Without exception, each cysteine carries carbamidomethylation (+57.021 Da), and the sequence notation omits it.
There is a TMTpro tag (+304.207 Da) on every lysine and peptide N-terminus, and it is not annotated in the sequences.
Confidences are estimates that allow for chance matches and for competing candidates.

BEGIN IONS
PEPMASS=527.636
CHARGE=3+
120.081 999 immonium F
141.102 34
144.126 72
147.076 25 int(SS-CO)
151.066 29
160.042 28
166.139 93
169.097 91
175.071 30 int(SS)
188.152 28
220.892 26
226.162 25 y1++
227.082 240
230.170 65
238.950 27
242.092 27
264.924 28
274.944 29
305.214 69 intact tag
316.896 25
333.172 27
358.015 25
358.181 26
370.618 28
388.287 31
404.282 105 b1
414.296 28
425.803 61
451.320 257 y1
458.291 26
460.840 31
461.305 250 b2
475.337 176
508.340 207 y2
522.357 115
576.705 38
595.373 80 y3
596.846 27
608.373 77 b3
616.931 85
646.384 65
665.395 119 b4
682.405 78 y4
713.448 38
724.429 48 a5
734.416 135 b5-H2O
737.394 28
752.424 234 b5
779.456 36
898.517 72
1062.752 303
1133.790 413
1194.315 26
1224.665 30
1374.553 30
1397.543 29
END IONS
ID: VGFGSFSSGK (prob. 99%)
Elemental formula: C60[13C]14H115N13[15N]4O20 | Calculated monoisotopic mass: 1579.8855 Da | Share of listed intensity explained: 51% | Bonds covered: 9 of 9 | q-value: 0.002 | Neutral mass: 1579.886 Da

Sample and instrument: Proteins were subjected to digestion with trypsin. Mass spectrometer: Orbitrap Exploris 480. These are deconvoluted peaks, so an ion of higher charge, the precursor included, can appear at its 1+ m/z.